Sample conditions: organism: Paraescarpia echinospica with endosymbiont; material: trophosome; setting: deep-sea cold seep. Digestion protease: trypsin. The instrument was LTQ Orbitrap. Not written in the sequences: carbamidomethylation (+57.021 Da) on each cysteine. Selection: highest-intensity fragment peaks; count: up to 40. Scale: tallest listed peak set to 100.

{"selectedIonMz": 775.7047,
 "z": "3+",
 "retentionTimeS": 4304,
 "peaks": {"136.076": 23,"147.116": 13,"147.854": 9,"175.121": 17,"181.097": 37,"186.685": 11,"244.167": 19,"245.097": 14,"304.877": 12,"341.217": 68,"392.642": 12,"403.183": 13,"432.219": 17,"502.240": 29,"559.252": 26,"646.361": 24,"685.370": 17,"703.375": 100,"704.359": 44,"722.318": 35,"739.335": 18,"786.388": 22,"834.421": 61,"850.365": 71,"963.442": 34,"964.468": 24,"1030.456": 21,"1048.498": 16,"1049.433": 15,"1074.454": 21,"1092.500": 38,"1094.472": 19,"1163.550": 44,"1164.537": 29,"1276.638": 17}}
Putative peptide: M(ox)PSAVGYQPTLAEEMGTLQER as its M+1 isotope, probability 0.99
PTMs: oxidation on M1
Chemical formula: C98H158N26O35S2
Theoretical neutral mass: 2323.0824 Da
Intensity explained: 65%
Backbone bonds with an ion: 14 of 20
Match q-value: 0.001
Neutral mass: 2324.092 Da (M+1 peak)
Residues the ladder does not order: M1-P2, S3-V5, P9-T10, T17-L18, Q19-E20
Matched peaks: 175.121 (y1+); 432.219 (y3+); 646.361 (y5+); 703.375 (y6+); 834.421 (y7+); 963.442 (y8+); 1092.500 (y9+); 1163.550 (y10+); 1276.638 (y11+); 245.097 (b2+); 502.240 (b5+); 559.252 (b6+); 722.318 (b7+); 850.365 (b8+); 1048.498 (b10+); 685.370 (y6-H2O+); 181.097 (b2-CH4SO+); 1030.456 (b10-H2O+); 136.076 (imm Y)